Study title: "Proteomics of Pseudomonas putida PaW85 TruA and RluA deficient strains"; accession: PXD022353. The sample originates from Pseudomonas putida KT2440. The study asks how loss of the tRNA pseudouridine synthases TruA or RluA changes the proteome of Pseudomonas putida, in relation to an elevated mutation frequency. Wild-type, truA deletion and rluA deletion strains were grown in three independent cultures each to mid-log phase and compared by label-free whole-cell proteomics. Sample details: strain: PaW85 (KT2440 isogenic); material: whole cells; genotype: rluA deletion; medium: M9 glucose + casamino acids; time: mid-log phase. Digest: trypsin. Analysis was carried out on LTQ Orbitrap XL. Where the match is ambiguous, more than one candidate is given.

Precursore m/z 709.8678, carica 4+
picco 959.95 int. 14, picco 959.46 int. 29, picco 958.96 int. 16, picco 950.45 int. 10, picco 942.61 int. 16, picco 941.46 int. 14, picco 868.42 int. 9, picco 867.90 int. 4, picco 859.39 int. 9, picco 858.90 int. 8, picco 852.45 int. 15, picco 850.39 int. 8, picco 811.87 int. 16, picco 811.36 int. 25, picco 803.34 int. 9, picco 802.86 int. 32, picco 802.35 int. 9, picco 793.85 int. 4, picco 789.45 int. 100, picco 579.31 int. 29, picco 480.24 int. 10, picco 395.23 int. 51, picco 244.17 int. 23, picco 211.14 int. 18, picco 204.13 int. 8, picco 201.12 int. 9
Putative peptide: QGIKDYYGSADHAQSILSIPIVFEGK
Match probability: 90%
Modifications: none | Calculated mass: 2835.4443 Da | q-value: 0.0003 | Observed mass: 2835.442 Da
Peak annotations: int. SI 201.12, y2 204.13, int. IP 211.14, y7++ 395.23, y4 480.24, y5 579.31, y7 789.45, b15-H2O++ 802.35, b15-NH3++ 802.86, b15++ 811.36, b7-H2O 850.39, b16-H2O++ 858.90, b16-NH3++ 859.39, b16++ 867.90, b7 868.42, b18-H2O++ 958.96, b18-NH3++ 959.46